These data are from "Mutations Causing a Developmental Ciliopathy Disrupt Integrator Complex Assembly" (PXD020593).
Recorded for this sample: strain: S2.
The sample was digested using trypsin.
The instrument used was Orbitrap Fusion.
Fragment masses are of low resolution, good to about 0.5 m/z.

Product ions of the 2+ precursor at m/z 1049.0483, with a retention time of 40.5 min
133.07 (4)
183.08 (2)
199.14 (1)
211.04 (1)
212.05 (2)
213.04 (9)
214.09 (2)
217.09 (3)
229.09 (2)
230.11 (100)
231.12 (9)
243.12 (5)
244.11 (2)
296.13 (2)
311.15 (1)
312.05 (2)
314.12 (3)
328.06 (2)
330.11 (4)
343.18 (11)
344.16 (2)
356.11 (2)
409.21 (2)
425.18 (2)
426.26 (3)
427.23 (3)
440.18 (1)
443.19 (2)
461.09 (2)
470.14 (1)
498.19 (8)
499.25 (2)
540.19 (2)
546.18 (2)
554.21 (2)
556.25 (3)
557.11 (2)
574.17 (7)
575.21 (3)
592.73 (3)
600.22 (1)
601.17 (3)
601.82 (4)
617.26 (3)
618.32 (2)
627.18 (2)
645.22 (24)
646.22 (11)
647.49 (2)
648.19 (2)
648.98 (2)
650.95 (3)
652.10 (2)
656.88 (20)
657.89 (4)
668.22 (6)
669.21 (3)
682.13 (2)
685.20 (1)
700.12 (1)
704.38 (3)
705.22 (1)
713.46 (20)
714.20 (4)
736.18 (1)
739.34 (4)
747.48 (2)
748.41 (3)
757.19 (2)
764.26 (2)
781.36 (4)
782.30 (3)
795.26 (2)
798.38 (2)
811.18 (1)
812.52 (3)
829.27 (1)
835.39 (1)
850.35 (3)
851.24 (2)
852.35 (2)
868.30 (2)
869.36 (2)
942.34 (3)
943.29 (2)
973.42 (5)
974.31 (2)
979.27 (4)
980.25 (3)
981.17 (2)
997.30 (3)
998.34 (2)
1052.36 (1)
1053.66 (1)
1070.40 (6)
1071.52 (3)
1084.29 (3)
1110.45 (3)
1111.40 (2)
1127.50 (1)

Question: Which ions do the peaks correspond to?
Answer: y1 133.07, y2 230.11, y3 343.18, b5 574.17, b6 645.22, b9 942.34, b10 1070.40, y2-NH3 213.04, b4-H2O 443.19, b5-H2O 556.25, b6-H2O 627.18, a2 217.09, a6 617.26, b5 M+1 575.21, b6 M+1 646.22, b10 M+1 1071.52

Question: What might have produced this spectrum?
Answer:
- FPDTLAPSLQNQLSELLPN 0.99

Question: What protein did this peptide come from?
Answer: DnaJ protein homolog 1 (DnaJ-1, Q24133, Drosophila melanogaster), residues 316 to 334.

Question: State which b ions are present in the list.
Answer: b5, b6, b9 and b10.